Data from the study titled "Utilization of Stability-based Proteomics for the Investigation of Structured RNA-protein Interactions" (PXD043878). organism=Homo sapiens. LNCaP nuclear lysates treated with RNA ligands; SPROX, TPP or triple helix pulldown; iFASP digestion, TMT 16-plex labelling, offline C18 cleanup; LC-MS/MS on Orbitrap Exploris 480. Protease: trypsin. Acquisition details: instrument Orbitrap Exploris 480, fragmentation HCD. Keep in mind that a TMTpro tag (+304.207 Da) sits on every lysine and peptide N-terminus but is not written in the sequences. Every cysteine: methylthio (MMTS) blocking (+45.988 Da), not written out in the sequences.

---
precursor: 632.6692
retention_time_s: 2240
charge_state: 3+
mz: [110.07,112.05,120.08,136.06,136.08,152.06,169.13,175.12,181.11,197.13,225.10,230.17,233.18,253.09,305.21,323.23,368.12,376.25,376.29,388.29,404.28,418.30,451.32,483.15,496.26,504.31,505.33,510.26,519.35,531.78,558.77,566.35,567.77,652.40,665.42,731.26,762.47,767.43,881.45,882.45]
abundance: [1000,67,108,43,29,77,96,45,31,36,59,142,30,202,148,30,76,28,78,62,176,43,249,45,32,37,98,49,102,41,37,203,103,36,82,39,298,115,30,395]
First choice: VTFDDHDPVDK
How sure: confident, 99%
Modified residues: only the fixed ones
Chemical formula: C72[13C]14H132N16[15N]4O27
Explained intensity: 80%
Bond coverage: 10 of 10
Species: Homo sapiens
Fragment assignments: 451.32 y(1)+, 566.35 y(2)+, 665.42 y(3)+, 762.47 y(4)+, 404.28 b(1)+, 505.33 b(2)+, 652.40 b(3)+, 767.43 b(4)+, 882.45 b(5)+, 510.26 b(6)++, 567.77 b(7)++, 558.77 b(7)-H2O++, 376.29 a(1)+, 169.13 internal PV-CO, 197.13 internal PV, 225.10 internal DH-CO, 253.09 internal DH, 368.12 internal DDH, 483.15 internal DDHD, 110.07 imm. H, 120.08 imm. F, 305.21 cleaved tag